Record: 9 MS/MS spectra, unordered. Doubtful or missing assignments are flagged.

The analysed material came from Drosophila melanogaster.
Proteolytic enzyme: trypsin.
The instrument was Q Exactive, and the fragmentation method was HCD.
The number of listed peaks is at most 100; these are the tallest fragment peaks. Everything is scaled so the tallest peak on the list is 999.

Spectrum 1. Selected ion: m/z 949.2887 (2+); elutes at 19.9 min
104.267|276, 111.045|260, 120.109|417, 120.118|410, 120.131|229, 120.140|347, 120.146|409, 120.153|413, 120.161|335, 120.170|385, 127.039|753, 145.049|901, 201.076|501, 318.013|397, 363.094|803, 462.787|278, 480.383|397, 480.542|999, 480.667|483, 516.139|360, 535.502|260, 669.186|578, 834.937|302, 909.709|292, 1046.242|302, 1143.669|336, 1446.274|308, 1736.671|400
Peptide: no reliable match
Neutral mass: 1896.563 Da

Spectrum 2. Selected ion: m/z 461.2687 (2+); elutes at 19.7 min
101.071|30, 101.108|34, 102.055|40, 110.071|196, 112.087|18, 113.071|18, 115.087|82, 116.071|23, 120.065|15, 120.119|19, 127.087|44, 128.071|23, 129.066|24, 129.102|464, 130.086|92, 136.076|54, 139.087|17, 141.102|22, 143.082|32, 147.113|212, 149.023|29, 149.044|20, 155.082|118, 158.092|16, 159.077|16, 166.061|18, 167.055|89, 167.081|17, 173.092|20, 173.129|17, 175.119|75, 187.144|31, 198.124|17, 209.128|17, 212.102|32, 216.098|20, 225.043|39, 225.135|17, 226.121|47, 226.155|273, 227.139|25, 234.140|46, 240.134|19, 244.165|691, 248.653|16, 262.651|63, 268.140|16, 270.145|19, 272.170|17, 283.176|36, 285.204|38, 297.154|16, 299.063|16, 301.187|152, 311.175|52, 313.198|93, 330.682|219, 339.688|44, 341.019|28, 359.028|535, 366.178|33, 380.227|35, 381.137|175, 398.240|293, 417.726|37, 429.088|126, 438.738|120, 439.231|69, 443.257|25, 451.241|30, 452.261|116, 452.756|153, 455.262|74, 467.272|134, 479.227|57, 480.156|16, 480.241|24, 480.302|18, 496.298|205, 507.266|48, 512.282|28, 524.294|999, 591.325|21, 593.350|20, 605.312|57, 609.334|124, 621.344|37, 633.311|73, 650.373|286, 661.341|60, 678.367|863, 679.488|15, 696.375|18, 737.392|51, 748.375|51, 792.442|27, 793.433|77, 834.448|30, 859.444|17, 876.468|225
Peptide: unidentified
Neutral mass: 920.523 Da

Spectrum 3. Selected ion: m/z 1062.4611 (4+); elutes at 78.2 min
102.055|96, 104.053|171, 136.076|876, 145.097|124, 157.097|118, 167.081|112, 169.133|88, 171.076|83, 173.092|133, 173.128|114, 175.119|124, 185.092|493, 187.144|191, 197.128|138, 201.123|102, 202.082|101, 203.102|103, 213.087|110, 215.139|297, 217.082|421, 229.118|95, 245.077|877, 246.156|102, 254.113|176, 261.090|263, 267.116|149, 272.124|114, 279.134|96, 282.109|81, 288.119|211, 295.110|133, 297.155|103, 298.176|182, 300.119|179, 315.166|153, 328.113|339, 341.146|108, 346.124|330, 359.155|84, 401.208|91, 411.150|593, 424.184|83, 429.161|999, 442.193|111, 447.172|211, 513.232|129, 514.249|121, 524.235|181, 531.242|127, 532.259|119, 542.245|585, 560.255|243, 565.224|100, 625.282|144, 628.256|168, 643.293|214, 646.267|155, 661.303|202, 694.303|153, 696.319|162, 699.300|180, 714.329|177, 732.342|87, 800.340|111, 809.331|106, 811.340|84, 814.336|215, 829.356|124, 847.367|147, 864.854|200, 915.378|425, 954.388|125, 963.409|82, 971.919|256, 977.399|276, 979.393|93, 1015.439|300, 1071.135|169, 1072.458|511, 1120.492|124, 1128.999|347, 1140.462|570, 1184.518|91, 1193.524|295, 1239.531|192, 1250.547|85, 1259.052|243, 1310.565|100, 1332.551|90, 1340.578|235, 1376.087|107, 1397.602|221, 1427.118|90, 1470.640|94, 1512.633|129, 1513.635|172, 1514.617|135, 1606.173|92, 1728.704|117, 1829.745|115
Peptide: no reliable match
Neutral mass: 4245.815 Da

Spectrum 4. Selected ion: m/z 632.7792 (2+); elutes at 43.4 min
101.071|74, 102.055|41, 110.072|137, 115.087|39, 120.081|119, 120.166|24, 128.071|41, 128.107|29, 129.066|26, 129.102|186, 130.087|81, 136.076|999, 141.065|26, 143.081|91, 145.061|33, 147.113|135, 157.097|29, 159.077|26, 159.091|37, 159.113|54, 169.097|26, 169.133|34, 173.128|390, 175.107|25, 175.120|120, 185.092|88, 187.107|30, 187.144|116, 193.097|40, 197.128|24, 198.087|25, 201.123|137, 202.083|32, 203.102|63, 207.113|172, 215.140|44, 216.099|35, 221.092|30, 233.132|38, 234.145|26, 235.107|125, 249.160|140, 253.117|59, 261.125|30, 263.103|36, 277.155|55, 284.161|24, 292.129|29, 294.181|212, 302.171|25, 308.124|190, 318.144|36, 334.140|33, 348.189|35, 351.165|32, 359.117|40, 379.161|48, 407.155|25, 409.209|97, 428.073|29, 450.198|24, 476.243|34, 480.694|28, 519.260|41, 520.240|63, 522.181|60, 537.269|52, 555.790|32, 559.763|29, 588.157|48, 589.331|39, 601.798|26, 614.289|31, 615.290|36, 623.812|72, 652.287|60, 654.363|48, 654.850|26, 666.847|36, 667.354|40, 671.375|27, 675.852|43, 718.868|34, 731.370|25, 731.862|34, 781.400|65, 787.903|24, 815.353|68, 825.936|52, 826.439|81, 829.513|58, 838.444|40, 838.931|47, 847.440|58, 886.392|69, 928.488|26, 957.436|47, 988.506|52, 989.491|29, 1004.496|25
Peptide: none found
Neutral mass: 1263.544 Da

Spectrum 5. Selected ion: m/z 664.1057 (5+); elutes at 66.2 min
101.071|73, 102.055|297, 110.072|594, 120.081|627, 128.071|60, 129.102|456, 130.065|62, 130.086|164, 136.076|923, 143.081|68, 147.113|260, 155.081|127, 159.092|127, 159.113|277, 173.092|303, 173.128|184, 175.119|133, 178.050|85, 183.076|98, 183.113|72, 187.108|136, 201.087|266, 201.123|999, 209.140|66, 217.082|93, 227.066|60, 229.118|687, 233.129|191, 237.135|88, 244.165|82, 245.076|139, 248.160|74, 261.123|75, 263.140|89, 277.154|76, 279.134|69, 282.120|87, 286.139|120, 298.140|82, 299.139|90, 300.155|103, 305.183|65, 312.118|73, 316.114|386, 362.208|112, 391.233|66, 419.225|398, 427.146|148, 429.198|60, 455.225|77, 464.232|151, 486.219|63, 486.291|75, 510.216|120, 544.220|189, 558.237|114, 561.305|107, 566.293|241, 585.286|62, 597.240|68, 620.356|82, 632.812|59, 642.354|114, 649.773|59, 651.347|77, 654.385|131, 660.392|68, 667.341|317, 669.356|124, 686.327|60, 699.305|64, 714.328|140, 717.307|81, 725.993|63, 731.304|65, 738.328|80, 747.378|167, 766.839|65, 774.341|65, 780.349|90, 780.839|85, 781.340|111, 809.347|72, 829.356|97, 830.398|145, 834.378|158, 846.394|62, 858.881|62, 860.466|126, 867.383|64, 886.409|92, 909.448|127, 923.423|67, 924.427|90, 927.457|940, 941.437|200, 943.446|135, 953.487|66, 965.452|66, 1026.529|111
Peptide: unidentified
Neutral mass: 3315.492 Da

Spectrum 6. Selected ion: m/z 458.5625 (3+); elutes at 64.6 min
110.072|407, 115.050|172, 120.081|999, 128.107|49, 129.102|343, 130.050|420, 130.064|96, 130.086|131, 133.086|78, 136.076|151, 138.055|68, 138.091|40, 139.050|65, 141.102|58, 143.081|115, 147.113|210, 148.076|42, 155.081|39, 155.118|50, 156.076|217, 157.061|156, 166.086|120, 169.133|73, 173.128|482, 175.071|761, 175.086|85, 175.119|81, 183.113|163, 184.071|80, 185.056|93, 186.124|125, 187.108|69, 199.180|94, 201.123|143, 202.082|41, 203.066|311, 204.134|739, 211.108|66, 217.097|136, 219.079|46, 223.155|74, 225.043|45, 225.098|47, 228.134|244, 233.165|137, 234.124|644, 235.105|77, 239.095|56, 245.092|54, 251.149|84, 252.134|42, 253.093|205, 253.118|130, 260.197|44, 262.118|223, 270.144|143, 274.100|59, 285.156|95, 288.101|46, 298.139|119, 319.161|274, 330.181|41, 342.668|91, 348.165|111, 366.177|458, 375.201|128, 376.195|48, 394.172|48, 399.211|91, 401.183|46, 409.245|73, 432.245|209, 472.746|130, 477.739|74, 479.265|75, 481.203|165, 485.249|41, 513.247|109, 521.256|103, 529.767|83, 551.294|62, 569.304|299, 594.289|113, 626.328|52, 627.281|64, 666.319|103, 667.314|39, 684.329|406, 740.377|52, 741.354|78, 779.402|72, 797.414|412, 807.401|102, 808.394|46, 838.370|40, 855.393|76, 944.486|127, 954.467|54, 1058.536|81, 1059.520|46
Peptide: no confident match
Neutral mass: 1372.666 Da

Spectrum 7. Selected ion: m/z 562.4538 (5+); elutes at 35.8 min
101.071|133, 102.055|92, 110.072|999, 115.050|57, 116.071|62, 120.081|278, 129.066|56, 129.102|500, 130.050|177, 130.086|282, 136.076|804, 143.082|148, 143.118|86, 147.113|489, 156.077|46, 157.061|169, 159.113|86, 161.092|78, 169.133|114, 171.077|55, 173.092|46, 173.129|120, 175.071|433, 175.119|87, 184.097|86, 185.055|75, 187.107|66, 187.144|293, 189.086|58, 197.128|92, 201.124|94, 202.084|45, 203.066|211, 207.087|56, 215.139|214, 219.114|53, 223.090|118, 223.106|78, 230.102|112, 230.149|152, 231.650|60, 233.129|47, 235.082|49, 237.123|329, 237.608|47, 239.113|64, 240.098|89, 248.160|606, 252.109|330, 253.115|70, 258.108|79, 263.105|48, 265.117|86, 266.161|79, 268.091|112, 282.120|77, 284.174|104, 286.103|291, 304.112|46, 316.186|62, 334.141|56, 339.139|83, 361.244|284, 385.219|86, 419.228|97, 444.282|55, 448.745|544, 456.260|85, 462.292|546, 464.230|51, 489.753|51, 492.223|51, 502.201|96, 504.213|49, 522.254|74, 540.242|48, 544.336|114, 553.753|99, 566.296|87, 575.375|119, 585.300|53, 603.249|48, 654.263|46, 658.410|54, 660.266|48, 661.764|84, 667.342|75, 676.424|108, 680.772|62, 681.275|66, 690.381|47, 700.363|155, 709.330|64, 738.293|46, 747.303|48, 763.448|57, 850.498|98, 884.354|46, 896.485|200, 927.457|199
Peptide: none found
Neutral mass: 2807.233 Da

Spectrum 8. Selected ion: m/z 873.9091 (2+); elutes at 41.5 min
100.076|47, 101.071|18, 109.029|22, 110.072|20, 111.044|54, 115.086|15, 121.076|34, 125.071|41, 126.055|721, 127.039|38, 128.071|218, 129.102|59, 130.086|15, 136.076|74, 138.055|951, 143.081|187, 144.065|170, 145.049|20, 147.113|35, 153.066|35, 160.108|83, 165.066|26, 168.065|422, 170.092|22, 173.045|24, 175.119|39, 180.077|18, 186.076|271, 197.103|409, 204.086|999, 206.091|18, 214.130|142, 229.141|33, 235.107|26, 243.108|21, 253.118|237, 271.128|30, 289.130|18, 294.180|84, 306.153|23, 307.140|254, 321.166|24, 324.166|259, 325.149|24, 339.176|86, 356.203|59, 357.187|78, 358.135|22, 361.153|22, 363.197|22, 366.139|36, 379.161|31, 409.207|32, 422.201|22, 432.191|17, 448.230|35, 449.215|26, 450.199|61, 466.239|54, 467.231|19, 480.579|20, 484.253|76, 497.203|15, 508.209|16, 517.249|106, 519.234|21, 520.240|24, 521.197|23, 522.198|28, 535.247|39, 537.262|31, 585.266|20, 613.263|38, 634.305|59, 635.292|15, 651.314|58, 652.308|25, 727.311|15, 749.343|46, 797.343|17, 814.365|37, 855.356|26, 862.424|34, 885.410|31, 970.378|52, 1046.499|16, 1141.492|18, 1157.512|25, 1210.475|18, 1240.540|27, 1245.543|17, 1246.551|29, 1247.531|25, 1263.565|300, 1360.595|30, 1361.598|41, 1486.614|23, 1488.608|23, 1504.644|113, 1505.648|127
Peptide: unknown
Neutral mass: 1745.804 Da

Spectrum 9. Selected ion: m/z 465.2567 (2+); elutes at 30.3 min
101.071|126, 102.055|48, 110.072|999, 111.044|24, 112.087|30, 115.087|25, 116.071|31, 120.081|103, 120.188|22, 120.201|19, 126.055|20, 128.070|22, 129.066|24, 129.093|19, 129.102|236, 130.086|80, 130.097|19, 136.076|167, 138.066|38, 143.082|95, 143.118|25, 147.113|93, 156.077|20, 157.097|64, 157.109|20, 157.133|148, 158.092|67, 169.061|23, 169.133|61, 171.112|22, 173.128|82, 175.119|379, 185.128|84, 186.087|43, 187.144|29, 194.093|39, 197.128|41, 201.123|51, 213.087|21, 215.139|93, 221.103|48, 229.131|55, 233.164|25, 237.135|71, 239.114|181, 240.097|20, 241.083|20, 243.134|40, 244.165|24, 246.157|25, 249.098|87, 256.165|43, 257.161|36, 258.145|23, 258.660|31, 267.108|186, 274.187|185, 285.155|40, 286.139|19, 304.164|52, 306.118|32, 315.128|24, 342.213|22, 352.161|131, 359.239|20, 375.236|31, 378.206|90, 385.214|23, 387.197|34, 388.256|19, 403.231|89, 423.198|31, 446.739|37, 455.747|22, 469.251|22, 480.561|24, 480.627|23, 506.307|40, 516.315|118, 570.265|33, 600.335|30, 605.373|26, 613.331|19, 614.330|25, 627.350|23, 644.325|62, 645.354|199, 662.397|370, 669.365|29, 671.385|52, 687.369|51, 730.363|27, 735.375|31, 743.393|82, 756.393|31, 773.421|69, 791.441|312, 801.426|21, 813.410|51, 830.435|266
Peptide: VGQEIEVR
Confidence: 90%
Bonds covered: 7 of 7
Neutral mass: 928.499 Da
Peaks accounted for: 101.07 [immonium Q] | 102.06 [immonium E] | 112.09 [immonium R-17] | 129.10 [a(2)] | 157.10 [b(2)] | 157.11 [y(1)-18] | 158.09 [y(1)-17] | 175.12 [y(1)] | 257.16 [a(3)] | 258.66 [y(4)^2] | 274.19 [y(2)] | 285.16 [b(3)] | 315.13 [int. GQE] | 378.21 [y(6)-18^2] | 385.21 [y(3)-18] | 403.23 [y(3)] | 516.32 [y(4)] | 627.35 [y(5)-18] | 645.35 [y(5)] | 756.39 [y(6)-17] | 773.42 [y(6)] | 813.41 [y(7)-17] | 830.44 [y(7)]